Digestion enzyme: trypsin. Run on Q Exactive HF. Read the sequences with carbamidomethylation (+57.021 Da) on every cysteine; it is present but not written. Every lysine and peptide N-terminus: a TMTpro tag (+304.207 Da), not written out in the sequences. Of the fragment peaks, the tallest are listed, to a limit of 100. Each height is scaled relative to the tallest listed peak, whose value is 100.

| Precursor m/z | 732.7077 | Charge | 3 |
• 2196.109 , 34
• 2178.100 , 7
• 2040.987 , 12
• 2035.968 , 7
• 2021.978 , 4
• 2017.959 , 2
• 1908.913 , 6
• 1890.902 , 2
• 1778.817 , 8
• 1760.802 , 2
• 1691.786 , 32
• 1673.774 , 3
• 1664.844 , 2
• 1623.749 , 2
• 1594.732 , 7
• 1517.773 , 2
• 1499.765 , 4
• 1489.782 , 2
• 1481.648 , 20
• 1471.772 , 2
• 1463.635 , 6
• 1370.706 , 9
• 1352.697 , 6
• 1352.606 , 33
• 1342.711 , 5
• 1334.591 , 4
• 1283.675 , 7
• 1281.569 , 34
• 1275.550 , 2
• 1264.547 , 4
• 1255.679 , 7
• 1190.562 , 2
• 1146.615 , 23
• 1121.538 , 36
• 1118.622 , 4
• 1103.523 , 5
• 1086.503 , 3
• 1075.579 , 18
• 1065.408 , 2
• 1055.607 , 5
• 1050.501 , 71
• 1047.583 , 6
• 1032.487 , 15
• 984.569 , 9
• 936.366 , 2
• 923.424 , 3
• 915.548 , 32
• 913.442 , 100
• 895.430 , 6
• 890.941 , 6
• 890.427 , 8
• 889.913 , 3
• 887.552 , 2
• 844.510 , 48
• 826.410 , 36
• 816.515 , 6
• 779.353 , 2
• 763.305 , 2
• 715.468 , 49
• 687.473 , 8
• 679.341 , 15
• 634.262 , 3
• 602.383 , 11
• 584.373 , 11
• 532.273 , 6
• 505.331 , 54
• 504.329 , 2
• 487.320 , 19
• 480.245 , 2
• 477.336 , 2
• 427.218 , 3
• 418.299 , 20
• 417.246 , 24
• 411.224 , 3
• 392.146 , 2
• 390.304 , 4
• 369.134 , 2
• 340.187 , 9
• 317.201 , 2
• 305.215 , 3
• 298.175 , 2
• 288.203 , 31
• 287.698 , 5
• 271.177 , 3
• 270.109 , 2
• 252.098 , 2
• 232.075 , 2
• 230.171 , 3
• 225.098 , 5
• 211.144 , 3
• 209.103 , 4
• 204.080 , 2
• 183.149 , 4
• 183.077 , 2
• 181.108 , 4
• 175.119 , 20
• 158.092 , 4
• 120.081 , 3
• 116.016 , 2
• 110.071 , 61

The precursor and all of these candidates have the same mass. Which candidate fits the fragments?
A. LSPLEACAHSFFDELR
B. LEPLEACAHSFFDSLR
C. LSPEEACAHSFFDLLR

The answer is A.

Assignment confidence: confident, 99%
Labelled peaks:
110.071	imm H
120.081	imm F
158.092	y1-NH3
175.119	y1
181.108	int AH-CO
183.149	int PL-CO
204.080	int AC-CO
209.103	int AH
211.144	int PL
225.098	int HS
232.075	int AC
271.177	y2-NH3
288.203	y2
298.175	int SPL
305.215	intact tag
340.187	int PLE
369.134	int CAH
390.304	a1
392.146	int FDE
411.224	int PLEA
417.246	y3
418.299	b1
427.218	int SPLE
477.336	a2
487.320	b2-H2O
505.331	b2
532.273	y4
584.373	b3-H2O
602.383	b3
679.341	y5
687.473	a4
715.468	b4
816.515	a5
826.410	y6
844.510	b5
887.552	a6
889.913	y15(2+)
895.430	y7-H2O
913.442	y7
915.548	b6
1032.487	y8-H2O
1047.583	a7
1050.501	y8
1075.579	b7
1103.523	y9-H2O
1118.622	a8
1121.538	y9
1146.615	b8
1255.679	a9
1264.547	y10-NH3
1281.569	y10
1283.675	b9
1334.591	y11-H2O
1342.711	a10
1352.606	y11
1352.697	b10-H2O
1370.706	b10
1463.635	y12-H2O
1481.648	y12
1489.782	a11
1499.765	b11-H2O
1517.773	b11
1594.732	y13
1664.844	b12
1673.774	y14-H2O
1691.786	y14
1760.802	y15-H2O
1778.817	y15
1890.902	b14-H2O
1908.913	b14
2196.109	precursor